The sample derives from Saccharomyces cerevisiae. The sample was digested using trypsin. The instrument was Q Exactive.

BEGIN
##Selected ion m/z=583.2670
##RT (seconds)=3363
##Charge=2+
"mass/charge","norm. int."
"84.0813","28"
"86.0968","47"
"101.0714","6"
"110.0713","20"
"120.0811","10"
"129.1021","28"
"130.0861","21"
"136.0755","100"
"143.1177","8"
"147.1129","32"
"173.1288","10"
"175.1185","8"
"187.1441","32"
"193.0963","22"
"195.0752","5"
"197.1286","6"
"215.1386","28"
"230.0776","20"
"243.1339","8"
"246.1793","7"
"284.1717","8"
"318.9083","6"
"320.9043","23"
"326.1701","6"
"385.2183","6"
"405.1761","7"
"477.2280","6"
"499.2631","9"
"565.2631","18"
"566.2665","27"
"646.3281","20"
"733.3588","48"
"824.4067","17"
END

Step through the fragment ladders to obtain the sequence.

Precursor record: m/z 583.2670 | charge 2+ | neutral mass 1164.519 Da.

y fragments, read from the C-terminus, starting with one water and one proton (19.018):
y1 147.1129: +128.0951 = K
y2 284.1717: +137.0588 = H
y3 385.2183: +101.0466 = T
y4 499.2631: +114.0448 = N
y5 646.3281: +147.0650 = F
y6 733.3588: +87.0307 = S
Step from the last y ion to MH+: 432.17 = a gap, left open

Partial sequence: [432.17 Da]SFNTHK.

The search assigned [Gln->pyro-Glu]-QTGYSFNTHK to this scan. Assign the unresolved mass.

The gap of 432.17 is [Gln->pyro-Glu]-QTGY, calculated 432.164.
The peptide's calculated mass is 1164.520 Da.

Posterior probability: 0.99
Peak labels: 147.1129 = y1 +K | 284.1717 = y2 +H | 385.2183 = y3 +T | 499.2631 = y4 +N | 646.3281 = y5 +F | 733.3588 = y6 +S | 477.2280 = y8^2+ +GY | 129.1021 = y1-H2O | 130.0861 = y1-NH3 | 195.0752 = b2-H2O | 84.0813 = Imm-K-NH3 | 101.0714 = Imm-Q | 110.0713 = Imm-H | 120.0811 = Imm-F | 136.0755 = Imm-Y